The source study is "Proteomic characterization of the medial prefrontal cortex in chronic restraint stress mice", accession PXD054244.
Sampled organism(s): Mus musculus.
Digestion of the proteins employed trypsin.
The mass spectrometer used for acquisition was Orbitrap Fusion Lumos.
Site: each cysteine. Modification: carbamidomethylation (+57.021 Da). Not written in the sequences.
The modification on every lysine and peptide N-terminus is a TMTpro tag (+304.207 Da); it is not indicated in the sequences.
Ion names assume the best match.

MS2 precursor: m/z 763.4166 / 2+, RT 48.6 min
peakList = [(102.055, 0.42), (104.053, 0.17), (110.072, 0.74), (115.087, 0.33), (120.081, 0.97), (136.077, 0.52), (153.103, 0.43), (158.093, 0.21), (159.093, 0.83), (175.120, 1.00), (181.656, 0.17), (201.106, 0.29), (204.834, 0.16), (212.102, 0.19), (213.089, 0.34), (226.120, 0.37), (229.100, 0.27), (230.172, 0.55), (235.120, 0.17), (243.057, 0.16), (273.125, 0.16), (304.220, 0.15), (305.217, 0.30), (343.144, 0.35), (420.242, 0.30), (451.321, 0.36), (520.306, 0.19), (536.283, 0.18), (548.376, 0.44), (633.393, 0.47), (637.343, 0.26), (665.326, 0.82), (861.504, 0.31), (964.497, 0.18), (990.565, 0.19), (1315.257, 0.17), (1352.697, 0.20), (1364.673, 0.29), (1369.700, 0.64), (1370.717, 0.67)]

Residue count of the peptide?
A total of 10 residues.

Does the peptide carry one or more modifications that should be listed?
No, there is none to report.

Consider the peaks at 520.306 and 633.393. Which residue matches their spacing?
The two peaks differ by 113.087; this matches leucine or isoleucine (L/I), residue mass 113.084.

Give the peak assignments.
| m/z | ion |
|---|---|
| 175.120 | y1 |
| 536.283 | y4 |
| 665.326 | y5 |
| 520.306 | b2 |
| 633.393 | b3 |
| 861.504 | b5 |
| 158.093 | y1-NH3 |
| 102.055 | immonium E |
| 120.081 | immonium F |
| 305.217 | tag ion |

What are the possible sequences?
SQLIDEFVDR
Conf.: 0.99

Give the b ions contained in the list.
b2, b3 and b5.

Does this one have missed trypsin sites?
No, none.

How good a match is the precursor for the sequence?
The calculated m/z comes out at 763.4127, for an error of +5.1 ppm.

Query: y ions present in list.
y1, y4 and y5.